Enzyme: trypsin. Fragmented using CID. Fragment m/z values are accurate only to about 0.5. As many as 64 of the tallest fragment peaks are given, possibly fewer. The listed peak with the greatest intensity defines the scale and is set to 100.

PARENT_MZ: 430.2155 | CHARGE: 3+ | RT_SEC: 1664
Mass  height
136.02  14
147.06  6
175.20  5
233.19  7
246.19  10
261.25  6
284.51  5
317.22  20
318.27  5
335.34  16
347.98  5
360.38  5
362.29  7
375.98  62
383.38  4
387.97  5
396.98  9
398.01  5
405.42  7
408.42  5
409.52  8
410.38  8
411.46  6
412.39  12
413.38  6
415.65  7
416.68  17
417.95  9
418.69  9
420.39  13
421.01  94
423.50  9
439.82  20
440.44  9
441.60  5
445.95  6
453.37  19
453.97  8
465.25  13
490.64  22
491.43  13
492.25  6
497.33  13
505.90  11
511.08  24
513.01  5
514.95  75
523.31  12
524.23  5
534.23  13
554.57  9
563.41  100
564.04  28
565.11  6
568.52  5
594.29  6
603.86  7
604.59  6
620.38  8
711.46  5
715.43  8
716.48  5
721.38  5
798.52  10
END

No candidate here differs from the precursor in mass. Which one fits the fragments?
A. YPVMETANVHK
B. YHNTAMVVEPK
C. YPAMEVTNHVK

Option: A; peptide: YPVMETANVHK.

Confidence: confident
Identified fragments: {"147.06": "y1", "233.19": "a2", "261.25": "b2", "335.34": "y6++", "360.38": "b3", "375.98": "y10+++", "383.38": "y3", "396.98": "b7++", "453.97": "b8++", "465.25": "y8++", "497.33": "y4", "514.95": "y9++", "554.57": "y10-H2O++", "563.41": "y10++", "568.52": "y5", "620.38": "b5", "721.38": "b6", "798.52": "y7"}